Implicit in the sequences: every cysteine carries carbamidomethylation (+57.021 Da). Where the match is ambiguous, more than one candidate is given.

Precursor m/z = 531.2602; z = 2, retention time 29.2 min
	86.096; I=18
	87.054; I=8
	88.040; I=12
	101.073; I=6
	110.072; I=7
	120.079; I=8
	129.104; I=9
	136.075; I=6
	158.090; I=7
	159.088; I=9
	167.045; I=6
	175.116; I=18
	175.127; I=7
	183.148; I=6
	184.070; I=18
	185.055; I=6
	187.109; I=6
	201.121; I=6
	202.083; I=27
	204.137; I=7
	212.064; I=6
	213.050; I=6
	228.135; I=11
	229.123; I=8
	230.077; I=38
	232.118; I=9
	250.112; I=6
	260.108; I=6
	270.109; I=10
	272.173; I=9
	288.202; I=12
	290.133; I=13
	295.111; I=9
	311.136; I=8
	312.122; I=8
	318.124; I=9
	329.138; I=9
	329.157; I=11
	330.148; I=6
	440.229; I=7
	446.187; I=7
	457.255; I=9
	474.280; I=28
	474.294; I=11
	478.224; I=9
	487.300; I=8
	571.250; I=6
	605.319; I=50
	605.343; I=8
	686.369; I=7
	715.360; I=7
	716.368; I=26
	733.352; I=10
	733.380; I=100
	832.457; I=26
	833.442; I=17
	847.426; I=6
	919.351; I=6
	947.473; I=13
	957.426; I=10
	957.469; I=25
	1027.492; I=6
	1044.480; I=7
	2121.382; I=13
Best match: NDVQMWIR
Est. probability: 0.99
Molecular formula: C46H72N14O13S; Intensity explained: 54%; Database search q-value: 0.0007; Order not fixed by the main ion series: none
Matched peaks: immonium L/I 86.096, a1 87.054, immonium D 88.040, y1-NH3 158.090, y1 175.116, a2 202.083, b2-H2O 212.064, b2-NH3 213.050, VQ internal 228.135, b2 230.077, y2 288.202, MW-CO internal 290.133, b3-H2O 311.136, b3-NH3 312.122, MW internal 318.124, QMW internal 446.187, y3-NH3 457.255, y3 474.280, y4 605.319, y5 733.380, y6 832.457, y7 947.473

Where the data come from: In terms of species, the sample is from Schistosoma haematobium. Experimental condition: run type: fraction series; strain: Egyptian strain; extract: OFFGEL fraction, trypsin digest; fraction: 9. Digestion was done with trypsin. Run on TripleTOF 5600.